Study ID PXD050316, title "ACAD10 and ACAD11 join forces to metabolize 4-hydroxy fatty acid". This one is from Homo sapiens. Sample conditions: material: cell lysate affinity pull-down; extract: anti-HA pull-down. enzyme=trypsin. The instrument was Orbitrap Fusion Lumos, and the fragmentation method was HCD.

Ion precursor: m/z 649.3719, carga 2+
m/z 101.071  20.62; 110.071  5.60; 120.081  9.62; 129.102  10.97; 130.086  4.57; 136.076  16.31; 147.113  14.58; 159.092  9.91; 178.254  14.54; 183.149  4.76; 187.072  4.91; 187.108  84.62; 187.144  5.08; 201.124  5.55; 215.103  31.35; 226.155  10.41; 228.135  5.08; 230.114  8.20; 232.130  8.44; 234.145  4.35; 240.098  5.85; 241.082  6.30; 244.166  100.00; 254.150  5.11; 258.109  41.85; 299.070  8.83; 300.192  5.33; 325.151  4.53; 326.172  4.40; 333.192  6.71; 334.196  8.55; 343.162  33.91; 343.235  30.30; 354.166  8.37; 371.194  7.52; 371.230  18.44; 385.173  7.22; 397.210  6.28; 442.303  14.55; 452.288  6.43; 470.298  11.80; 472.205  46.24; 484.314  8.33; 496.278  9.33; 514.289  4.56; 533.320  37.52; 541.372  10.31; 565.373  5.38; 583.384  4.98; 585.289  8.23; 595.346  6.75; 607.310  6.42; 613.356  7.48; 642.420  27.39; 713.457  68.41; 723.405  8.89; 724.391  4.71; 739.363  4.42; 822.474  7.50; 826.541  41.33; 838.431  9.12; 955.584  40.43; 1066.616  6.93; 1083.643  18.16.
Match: DVQEIATVVVPK
Chance of being right: 99%
Calculated mass: 1296.7289 Da
Mass error: +0.3 ppm
Intensity explained: 77%
Bond coverage: 10 of 11
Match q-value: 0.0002
Observed mass: 1296.729 Da
Residues the ladder does not order: D1-V2
What each peak is:
m/z 147.113: y1
m/z 244.166: y2
m/z 343.235: y3
m/z 442.303: y4
m/z 541.372: y5
m/z 642.420: y6
m/z 713.457: y7
m/z 826.541: y8
m/z 955.584: y9
m/z 1083.643: y10
m/z 215.103: b2
m/z 343.162: b3
m/z 472.205: b4
m/z 585.289: b5
m/z 129.102: y1-18
m/z 130.086: y1-17
m/z 226.155: y2-18
m/z 1066.616: y10-17
m/z 533.320: y10-18^2+
m/z 325.151: b3-18
m/z 739.363: b7-18
m/z 838.431: b8-18
m/z 187.108: a2
m/z 201.124: internal-TV
m/z 228.135: internal-VQ
m/z 230.114: internal-QE-28
m/z 240.098: internal-QE-18
m/z 258.109: internal-QE
m/z 300.192: internal-TVV
m/z 371.194: internal-QEI
m/z 371.230: internal-ATVV
m/z 101.071: immonium Q